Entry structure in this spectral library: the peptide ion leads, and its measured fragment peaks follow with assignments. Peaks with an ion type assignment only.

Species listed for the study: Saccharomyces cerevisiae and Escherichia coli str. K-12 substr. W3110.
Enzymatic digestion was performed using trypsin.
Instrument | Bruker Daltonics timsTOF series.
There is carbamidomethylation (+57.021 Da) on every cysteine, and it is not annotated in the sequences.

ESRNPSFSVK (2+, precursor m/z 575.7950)
246.180	5	y2
327.150	2	b6-H2O 2+
332.689	3	y6 2+
333.208	7	y3
381.188	2	y7-NH3 2+
444.204	5	b8-H2O 2+
469.218	6	b4-H2O
480.273	3	y4
487.226	12	b4
493.748	3	b9-H2O 2+
511.275	6	y9 2+
643.315	4	a6
653.293	8	b6-H2O
664.374	5	y6
671.306	9	b6
790.382	18	a7
800.375	7	b7-H2O
818.377	12	b7
877.412	12	a8
887.400	13	b8-H2O
905.406	28	b8
976.479	18	a9
1004.472	17	b9
1004.500	4	y9-NH3
1150.582	100	precursor
Estimated probability: 99%

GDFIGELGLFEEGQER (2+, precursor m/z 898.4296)
433.205	13	b4
489.249	13	y4
591.273	12	a6
601.257	9	b6-H2O
619.270	14	b6
704.355	21	a7
732.347	27	b7
747.323	33	y6
771.361	11	b8-H2O
789.393	10	b8
812.389	21	y14 2+
889.412	28	precursor-H2O 2+
894.395	23	y7
1007.481	26	y8
1064.495	90	y9
1177.586	44	y10
1307.624	24	b12
1363.654	12	y12
1364.629	11	b13
1795.851	100	precursor
Estimated probability: 99%

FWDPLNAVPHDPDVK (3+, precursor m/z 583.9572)
246.182	5	y2
306.161	7	a2
325.189	12	int(PLN)
350.145	13	int(PHD)
396.227	15	int(PLNA)
440.216	24	int(DPLN)
440.247	9	y4-H2O
458.262	34	y4
562.230	22	int(PHDPD)
573.297	5	y5
602.816	6	y11 2+
661.297	23	int(PHDPDV)
708.851	9	y13 2+
710.343	10	y6
807.398	100	y7
844.404	24	b7
906.467	9	y8
1091.558	13	y10
Estimated probability: 99%